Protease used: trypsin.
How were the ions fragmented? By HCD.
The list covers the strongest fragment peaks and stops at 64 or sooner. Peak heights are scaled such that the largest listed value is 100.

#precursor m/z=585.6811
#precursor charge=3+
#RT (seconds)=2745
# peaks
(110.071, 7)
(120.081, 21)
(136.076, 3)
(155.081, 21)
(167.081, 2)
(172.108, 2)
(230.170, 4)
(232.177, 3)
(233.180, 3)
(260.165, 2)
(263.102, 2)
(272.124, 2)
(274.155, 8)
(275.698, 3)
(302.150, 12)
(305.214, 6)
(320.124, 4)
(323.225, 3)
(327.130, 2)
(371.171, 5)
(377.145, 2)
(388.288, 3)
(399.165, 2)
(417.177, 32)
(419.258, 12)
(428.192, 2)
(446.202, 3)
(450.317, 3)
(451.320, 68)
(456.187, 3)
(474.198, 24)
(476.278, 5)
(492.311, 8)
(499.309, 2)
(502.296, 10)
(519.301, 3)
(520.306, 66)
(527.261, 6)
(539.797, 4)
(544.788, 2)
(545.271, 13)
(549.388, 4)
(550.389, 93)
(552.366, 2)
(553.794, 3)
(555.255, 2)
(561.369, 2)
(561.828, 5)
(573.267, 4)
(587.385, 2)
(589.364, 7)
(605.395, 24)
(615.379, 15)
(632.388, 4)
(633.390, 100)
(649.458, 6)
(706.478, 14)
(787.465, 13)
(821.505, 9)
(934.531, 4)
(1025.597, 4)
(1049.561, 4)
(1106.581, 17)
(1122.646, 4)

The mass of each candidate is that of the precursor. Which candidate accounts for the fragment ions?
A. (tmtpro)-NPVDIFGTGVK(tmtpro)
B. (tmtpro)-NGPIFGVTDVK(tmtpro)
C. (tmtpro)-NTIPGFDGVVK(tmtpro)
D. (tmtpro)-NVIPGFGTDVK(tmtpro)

C fits best.

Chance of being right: 0.99
Fragment annotation: {"F immonium": 120.081, "int PG": 155.081, "int FD": 263.102, "int DGV": 272.124, "y2(2+)": 275.698, "int PGF": 302.150, "cleaved tag": 305.214, "int GFD": 320.124, "int GFDG": 377.145, "int PGFD": 417.177, "b1": 419.258, "y1": 451.320, "int PGFDG": 474.198, "y6-17(2+)": 476.278, "a2": 492.311, "b2-18": 502.296, "b2": 520.306, "y2": 550.389, "y8(2+)": 561.828, "int PGFDGV": 573.267, "a3": 605.395, "b3-18": 615.379, "b3": 633.390, "y3": 649.458, "y4": 706.478, "b5": 787.465, "y5": 821.505, "b6": 934.531, "y7": 1025.597, "b7": 1049.561, "b8": 1106.581, "y8": 1122.646}